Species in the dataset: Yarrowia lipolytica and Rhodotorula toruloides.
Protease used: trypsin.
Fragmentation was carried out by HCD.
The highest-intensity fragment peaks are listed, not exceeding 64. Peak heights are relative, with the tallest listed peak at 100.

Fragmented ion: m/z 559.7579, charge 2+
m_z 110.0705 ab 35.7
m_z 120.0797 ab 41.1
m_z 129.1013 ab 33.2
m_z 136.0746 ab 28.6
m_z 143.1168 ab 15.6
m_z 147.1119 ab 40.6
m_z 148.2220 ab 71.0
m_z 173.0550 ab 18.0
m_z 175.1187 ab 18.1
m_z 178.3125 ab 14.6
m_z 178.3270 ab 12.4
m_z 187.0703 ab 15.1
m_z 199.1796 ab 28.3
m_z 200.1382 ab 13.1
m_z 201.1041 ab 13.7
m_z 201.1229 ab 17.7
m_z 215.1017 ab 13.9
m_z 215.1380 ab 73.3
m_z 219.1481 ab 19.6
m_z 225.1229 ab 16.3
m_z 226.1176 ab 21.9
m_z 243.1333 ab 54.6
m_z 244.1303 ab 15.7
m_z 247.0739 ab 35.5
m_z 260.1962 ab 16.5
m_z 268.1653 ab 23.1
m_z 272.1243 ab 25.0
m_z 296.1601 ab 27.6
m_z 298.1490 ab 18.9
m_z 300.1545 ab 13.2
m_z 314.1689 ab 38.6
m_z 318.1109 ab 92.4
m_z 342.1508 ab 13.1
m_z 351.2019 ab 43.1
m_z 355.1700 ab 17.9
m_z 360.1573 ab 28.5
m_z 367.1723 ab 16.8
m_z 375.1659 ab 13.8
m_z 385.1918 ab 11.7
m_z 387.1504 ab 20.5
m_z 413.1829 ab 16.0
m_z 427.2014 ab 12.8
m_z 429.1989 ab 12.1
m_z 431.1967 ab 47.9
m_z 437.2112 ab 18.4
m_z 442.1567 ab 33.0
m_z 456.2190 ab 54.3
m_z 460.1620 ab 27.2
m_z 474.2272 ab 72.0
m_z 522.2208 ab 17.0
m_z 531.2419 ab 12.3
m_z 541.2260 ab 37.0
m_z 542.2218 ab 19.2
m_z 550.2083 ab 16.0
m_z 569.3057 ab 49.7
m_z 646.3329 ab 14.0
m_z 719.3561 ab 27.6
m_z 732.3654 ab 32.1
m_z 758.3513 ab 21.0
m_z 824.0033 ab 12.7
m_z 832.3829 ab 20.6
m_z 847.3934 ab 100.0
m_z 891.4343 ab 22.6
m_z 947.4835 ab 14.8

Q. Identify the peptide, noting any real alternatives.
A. DGVDYITGHAA
Estimated probability: 0.99

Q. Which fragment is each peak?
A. 847.3934 = y8 | 456.2190 = y5 | 569.3057 = y6 | 110.0705 = imm H | 732.3654 = y7 | 136.0746 = imm Y | 272.1243 = b3 | 387.1504 = b4 | 298.1490 = y3 | 173.0550 = b2 | 355.1700 = y4 | 522.2208 = a5 | 367.1723 = int TGHA | 550.2083 = b5 | 244.1303 = a3

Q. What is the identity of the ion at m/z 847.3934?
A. The ion observed at m/z 847.3934 is y8. It represents the last 8 residues (DYITGHAA), charge 1+.

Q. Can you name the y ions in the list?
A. y3, y4, y5, y6, y7 and y8.

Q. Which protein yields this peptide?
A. FGENESH: predicted gene_7.351 protein (FGENESH: predicted gene_7.351, A0A0K3CHY0, Rhodotorula toruloides), residues 103 to 113; it is shared, with other genes numbering 3.